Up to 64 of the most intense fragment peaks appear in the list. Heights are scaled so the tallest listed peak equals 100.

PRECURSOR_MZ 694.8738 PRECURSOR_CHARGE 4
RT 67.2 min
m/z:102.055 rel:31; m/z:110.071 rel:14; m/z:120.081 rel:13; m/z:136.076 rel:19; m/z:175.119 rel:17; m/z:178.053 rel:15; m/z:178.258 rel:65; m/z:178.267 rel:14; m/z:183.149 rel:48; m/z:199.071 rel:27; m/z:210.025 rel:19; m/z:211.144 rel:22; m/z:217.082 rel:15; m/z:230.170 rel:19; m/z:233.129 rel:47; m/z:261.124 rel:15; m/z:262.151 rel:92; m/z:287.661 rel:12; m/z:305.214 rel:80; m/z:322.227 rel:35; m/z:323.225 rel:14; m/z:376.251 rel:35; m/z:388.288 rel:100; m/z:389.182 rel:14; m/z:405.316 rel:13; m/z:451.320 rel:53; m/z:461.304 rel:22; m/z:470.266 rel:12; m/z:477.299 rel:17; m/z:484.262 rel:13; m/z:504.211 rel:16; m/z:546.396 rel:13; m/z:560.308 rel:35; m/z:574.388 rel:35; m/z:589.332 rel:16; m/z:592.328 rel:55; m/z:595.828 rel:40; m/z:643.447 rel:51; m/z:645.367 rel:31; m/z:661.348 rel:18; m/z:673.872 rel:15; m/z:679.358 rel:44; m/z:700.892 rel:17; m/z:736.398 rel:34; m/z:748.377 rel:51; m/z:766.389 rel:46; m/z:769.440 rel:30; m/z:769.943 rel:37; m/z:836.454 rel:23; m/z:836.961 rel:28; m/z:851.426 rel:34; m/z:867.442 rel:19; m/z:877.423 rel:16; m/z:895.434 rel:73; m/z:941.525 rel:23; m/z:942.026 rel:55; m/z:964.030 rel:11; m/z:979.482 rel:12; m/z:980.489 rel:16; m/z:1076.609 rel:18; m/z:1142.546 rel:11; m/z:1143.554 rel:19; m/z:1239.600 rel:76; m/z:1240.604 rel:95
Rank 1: (tmtpro)-ATDSSEPLK(tmtpro)PYQDFVIDSR
Confidence: 0.99
Precursor mass error: +3.0 ppm | Matched intensity: 56% | Cleavages seen: 15 of 18 | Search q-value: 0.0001 | Protein's organism: Mus musculus | Neutral mass: 2775.466 Da
Peaks accounted for:
ion	m/z
y10+ 13C	1240.60
y2+	262.15
intact tag	305.21
y10+	1239.60
b6+	895.43
b3+	592.33
b5-H2O+	748.38
int. PLK(tmtpro)	643.45
b5+	766.39
b4+	679.36
b9++ 13C	769.94
b1+	376.25
y6+	736.40
y7+	851.43
imm. E	102.06
b9++	769.44
y11++ 13C	836.96
y11++	836.45
y13++	941.53
a6+	867.44
imm. Y	136.08
b4-H2O+	661.35
b2+	477.30
y1+	175.12
y5+	589.33
b6-H2O+	877.42
int. PYQD	504.21
int. PYQ	389.18
imm. F	120.08
y8+	979.48
y9+	1142.55

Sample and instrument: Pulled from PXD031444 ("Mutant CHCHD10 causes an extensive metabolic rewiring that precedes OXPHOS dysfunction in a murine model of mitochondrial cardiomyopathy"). The biological source of the sample is Mus musculus. Proteolysis was carried out with trypsin. Run on Orbitrap Fusion Lumos, fragmented with HCD.